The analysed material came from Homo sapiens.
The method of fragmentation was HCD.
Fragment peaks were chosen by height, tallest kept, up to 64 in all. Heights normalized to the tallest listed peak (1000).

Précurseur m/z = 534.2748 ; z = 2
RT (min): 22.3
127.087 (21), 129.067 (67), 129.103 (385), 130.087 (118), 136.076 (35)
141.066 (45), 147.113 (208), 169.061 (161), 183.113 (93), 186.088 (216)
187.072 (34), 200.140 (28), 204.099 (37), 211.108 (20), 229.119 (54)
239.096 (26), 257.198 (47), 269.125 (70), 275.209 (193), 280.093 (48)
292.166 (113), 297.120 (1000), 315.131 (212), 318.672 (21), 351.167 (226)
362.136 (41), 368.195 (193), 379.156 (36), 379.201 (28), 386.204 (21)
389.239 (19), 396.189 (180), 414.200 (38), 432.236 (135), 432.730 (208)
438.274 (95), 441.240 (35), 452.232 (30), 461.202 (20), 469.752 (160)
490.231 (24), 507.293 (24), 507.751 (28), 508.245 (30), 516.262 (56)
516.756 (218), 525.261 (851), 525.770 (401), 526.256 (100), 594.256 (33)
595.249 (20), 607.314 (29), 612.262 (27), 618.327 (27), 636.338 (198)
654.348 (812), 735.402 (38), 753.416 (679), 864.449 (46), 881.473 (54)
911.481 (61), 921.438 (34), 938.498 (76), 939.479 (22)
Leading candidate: EGQVESYKK
ID confidence: 99%
Modified residues: none
Calculated monoisotopic mass: 1066.5295 Da
Precursor mass error: +5.2 ppm
Share of listed intensity explained: 67%
Cleavages seen: 7 of 8
Neutral mass: 1066.535 Da
Stretches of unproven order: E5-S6
Peaks accounted for:
147.11 y1+ +K
275.21 y2+ +K
438.27 y3+ +Y
654.35 y5+ +ES
753.42 y6+ +V
881.47 y7+ +Q
441.24 y7++
938.50 y8+ +G
469.75 y8++
187.07 b2+ +EG
315.13 b3+ +Q
414.20 b4+ +V
921.44 b8+
129.10 y1-H2O+
130.09 y1-NH3+
257.20 y2-H2O+
507.29 y4-H2O+
636.34 y5-H2O+
318.67 y5-H2O++
735.40 y6-H2O+
864.45 y7-NH3+
432.24 y7-H2O++
432.73 y7-NH3++
169.06 b2-H2O+
297.12 b3-H2O+
396.19 b4-H2O+
612.26 b6-H2O+
386.20 a4+
186.09 int(GQ)
211.11 int(VE-H2O)
229.12 int(VE)
292.17 int(YK)
379.20 int(SYK)
508.25 int(ESYK)
136.08 immonium Y